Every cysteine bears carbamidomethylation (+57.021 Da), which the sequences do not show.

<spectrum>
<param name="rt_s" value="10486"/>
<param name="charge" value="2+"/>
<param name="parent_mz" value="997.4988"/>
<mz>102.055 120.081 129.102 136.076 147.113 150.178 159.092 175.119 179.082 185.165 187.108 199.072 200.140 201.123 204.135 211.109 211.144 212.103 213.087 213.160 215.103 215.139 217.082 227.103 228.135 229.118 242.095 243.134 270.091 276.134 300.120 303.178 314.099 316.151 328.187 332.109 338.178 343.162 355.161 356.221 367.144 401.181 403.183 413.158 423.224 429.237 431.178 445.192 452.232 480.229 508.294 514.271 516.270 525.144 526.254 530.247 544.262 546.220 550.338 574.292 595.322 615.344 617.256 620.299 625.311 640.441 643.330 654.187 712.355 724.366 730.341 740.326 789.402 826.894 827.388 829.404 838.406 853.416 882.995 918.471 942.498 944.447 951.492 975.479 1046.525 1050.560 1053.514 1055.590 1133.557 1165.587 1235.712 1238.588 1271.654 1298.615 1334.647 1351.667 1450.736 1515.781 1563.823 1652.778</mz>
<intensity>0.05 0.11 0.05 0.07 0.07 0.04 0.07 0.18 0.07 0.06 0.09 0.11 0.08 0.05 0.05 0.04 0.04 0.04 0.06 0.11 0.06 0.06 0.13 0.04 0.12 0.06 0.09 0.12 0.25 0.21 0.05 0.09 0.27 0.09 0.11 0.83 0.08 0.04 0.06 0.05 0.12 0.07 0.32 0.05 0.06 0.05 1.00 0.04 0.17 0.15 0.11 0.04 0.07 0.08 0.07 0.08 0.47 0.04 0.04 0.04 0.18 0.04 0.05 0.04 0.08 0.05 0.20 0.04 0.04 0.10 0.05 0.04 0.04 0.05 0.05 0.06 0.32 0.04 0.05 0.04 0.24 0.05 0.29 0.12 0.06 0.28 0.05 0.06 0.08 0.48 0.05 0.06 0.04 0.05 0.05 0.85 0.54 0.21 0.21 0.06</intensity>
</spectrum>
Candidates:
1. DTDVIVWDVINESGLYR (prob. 0.99)
PTMs: none
Monoisotopic mass: 1992.9793 Da
Bonds covered: 13 of 16
Order not shown by the fragments: D1-T2, G14-Y16
Assignments: 175.119 y1 | 508.294 y4 | 595.322 y5 | 724.366 y6 | 838.406 y7 | 951.492 y8 | 1050.560 y9 | 1165.587 y10 | 1351.667 y11 | 1450.736 y12 | 1563.823 y13 | 217.082 b2 | 332.109 b3 | 431.178 b4 | 544.262 b5 | 643.330 b6 | 829.404 b7 | 944.447 b8 | 574.292 y10-18^2 | 1334.647 y11-17 | 199.072 b2-18 | 314.099 b3-18 | 526.254 b5-18 | 403.183 a4 | 516.270 a5 | 185.165 int(VI-28) | 187.108 int(DV-28) | 200.140 int(IN-28) | 213.160 int(VI) | 215.103 int(DV) | 228.135 int(IN) | 316.151 int(TDV) | 328.187 int(DVI) | 401.181 int(VWD) | 429.237 int(TDVI) | 514.271 int(IVWD) | 102.055 imm. E | 136.076 imm. Y | 159.092 imm. W

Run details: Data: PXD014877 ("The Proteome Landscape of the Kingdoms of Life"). enzyme=trypsin. Instrument used: Q Exactive. Fragmentation used: HCD.